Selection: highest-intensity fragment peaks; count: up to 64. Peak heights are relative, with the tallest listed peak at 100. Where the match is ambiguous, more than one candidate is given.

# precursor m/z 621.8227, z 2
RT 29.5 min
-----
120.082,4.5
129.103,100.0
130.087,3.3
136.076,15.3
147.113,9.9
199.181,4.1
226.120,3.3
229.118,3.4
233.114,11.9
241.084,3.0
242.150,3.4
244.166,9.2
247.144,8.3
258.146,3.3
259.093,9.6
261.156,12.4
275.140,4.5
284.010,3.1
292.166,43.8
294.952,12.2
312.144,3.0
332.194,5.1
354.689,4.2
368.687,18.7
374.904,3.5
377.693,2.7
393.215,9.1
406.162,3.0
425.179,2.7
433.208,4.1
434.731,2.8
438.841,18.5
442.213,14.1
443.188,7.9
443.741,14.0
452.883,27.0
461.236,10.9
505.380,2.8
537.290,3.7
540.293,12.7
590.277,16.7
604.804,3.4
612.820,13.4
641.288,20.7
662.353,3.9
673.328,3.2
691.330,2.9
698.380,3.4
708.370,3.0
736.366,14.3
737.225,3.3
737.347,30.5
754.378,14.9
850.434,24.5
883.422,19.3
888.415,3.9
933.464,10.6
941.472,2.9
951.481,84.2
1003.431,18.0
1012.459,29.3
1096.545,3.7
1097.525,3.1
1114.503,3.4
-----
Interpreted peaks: 147.11 -> y1, 261.16 -> y2, 332.19 -> y3, 461.24 -> y4, 590.28 -> y5, 737.35 -> y6, 850.43 -> y7, 951.48 -> y8, 540.29 -> y9(2+), 292.17 -> b2, 393.22 -> b3, 1096.55 -> b9, 129.10 -> y1-H2O, 130.09 -> y1-NH3, 933.46 -> y8-H2O, 275.14 -> b2-NH3, 612.82 -> precursor-H2O(2+), 241.08 -> int EE-H2O, 259.09 -> int EE, 406.16 -> int FEE, 120.08 -> immonium F, 136.08 -> immonium Y
Plausible peptides:
- YKTLFEEANK, probability 99%
PTMs: none | Molecular formula: C57H87N13O18 | Monoisotopic mass: 1241.6292 Da | Precursor error: +1.3 ppm | Explained intensity: 56% | Protein match: Testis-expressed protein 9 (TEX9, Q8N6V9) | Location: 253-262

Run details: The sample was sourced from Homo sapiens. Digestion enzyme: trypsin. Peptide fragmentation: HCD.